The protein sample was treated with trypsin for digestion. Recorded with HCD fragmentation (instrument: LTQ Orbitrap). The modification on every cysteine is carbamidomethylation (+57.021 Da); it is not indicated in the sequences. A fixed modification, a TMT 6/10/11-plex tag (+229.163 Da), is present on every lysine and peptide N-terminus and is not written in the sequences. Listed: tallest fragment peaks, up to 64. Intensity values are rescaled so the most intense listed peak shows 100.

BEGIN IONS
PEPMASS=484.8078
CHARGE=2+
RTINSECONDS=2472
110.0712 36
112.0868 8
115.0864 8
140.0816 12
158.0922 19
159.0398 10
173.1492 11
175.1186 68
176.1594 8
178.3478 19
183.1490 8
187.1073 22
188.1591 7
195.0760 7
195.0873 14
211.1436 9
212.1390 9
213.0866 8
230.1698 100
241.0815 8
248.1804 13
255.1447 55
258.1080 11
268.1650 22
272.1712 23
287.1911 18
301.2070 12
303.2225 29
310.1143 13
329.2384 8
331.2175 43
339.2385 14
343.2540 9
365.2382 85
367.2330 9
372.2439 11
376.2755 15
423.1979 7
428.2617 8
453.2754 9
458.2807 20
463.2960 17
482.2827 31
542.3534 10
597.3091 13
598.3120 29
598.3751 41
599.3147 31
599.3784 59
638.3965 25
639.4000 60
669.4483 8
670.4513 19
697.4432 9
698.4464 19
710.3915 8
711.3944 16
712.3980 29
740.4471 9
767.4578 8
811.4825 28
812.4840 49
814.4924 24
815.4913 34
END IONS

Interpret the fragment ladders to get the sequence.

The neutral mass is 967.601 Da for the 2+ precursor at m/z 484.8078.

y series, C-terminal residue first, counted from water plus a proton (19.018):
y1 175.1186: +156.1008 = R
y2 272.1712: +97.0526 = P
y? 428.2617: +156.0905 = a mass that would fit R, or G + V
y? 638.3965: +210.1348 = a mass that would fit L/I + P
MH+ exceeds the last y ion by 330.21, corresponding to T with the terminal +229.16

b ions read from the N-terminal end; the starting point is a proton (1.007):
b1 331.2175: +330.2102 = T with the terminal +229.16
b? 598.3751: +267.1576 = a gap (residues unknown)
b? 697.4432: +99.0681 = V
The whole peptide (MH+ - H2O) lies 253.15 above the last b ion, matching a mass that would fit P + R

From b 598.3751, y 428.2617 and the neutral mass: 57.02 = G

That gives T{210.1348}GVPR; these steps do not settle the rest.

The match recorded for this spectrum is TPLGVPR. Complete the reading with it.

210.1348 = PL (calculated 210.137)
Peptide mass: 967.602 Da (calculated).

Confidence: probable, 95%
Assigned peaks: 112.09 [R-NH3 immonium]; 158.09 [y1-NH3]; 175.12 [y1]; 230.17 [intact tag]; 255.14 [y2-NH3]; 268.17 [int. PLG]; 272.17 [y2]; 303.22 [a1]; 331.22 [b1]; 367.23 [int. PLGV]; 428.26 [y4]; 598.38 [b4]; 638.40 [y6]; 669.45 [a5]; 697.44 [b5]